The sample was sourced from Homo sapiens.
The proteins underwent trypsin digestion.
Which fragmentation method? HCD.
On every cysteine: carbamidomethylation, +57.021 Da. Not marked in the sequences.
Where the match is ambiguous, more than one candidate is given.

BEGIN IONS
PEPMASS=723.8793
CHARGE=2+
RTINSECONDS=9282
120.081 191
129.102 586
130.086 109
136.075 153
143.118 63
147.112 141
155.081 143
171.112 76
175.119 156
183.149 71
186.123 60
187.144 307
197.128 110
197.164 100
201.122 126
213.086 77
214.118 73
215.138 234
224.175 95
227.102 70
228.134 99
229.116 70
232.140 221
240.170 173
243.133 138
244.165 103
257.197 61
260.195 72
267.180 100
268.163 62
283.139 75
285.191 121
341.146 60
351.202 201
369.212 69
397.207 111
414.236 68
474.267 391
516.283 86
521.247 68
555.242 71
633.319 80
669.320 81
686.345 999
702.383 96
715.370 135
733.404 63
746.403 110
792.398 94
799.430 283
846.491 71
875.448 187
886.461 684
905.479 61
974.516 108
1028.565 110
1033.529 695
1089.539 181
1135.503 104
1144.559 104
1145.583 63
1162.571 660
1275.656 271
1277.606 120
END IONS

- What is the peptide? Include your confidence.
  (carb)-KIEFSLPDLEGR, probability 0.99

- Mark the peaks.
  immonium F 120.081, y1 175.119, int. SL 201.122, int. PD 213.086, int. IE-28 215.138, int. DL 229.116, y2 232.140, int. IE 243.133, a2 257.197, b2-18 267.180, b2-17 268.163, b2 285.191, b3-17 397.207, b3 414.236, y4 474.267, y6-17 669.320, y6 686.345, p-17^2 715.370, y7 799.430, y8 886.461, y9 1033.529, y10-18 1144.559, y10 1162.571, y11 1275.656

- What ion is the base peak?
  m/z: 686.345 | Ion: y6 | Description: the last 6 residues (PDLEGR), charge 1+

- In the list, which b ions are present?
  b2 and b3.

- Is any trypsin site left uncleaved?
  Total missed: 1 (after K1).

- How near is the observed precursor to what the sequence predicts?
  Calc. m/z 723.8830, error -5.1 ppm.